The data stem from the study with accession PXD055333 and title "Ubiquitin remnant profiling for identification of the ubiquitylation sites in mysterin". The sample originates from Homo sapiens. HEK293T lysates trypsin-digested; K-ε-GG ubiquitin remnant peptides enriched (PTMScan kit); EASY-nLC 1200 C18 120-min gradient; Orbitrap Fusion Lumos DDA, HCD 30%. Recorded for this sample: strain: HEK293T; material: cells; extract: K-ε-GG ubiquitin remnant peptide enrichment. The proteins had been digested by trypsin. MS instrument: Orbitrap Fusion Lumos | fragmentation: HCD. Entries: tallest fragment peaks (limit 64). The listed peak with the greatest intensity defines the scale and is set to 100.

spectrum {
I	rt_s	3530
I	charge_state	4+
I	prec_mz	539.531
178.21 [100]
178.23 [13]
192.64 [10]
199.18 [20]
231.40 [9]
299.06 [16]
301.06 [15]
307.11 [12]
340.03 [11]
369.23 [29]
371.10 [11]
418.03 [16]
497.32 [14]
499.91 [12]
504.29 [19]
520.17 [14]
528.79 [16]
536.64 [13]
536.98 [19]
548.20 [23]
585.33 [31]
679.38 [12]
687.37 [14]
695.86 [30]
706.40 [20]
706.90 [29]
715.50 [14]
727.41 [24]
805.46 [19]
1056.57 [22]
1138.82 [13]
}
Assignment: LC(+57.02)C(+57.02)NPVK(+114.04)LSEITEKPPR
Match probability: 99%
Modifications: carbamidomethylation on C2, carbamidomethylation on C3 and a diglycine remnant of ubiquitin on K7; Chemical formula: C91H155N27O29S2; Matched intensity: 42%; Cleavages seen: 8 of 16; Source protein: NAD-dependent protein deacetylase sirtuin-1 (SIRT1, Q96EB6); Location: 500-516; Neutral mass: 2154.095 Da; Residues the ladder does not order: L1-N4, S9-I11, T12-E13, P15-R17
Explained peaks: 585.33 = y10²⁺ | 369.23 = y3 | 706.90 = y11²⁺+i | 727.41 = y6 | 548.20 = b4 | 1056.57 = y9 | 706.40 = y11²⁺ | 504.29 = y12³⁺ | 536.98 = y13³⁺+i | 528.79 = y9²⁺ | 497.32 = y4 | 536.64 = y13³⁺